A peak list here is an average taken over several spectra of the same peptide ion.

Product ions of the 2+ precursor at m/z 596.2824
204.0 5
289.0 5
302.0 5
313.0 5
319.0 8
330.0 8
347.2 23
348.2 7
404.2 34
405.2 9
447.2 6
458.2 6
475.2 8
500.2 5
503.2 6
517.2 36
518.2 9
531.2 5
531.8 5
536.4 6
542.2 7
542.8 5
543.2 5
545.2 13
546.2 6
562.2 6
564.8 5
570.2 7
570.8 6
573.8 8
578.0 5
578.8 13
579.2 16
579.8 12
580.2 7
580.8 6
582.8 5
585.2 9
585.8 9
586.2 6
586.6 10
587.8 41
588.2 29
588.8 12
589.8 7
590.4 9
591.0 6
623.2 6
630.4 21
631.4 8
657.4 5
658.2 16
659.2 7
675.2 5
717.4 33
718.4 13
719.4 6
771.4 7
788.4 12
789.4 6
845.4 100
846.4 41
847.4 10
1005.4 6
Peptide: WC(cam)GASLINDR - 99%
PTMs: carbamidomethylation on C2 | Order taken from the database: G3-A4, N8-R10
Matched peaks:
a2 319.0
b2 347.2
y3 404.2
y3 isotope 405.2
a4 447.2
b4 475.2
y4-NH3 500.2
y4 517.2
y4 isotope 518.2
b5 562.2
y5 630.4
y5 isotope 631.4
b6 675.2
y6 717.4
y6 isotope 718.4
y7 or b7 788.4
y8 845.4
y8 isotope 846.4
y9 1005.4

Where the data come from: Species of origin: Danio rerio. Spectra were acquired by CID fragmentation. The fragment scans are low resolution (about ±0.5 m/z).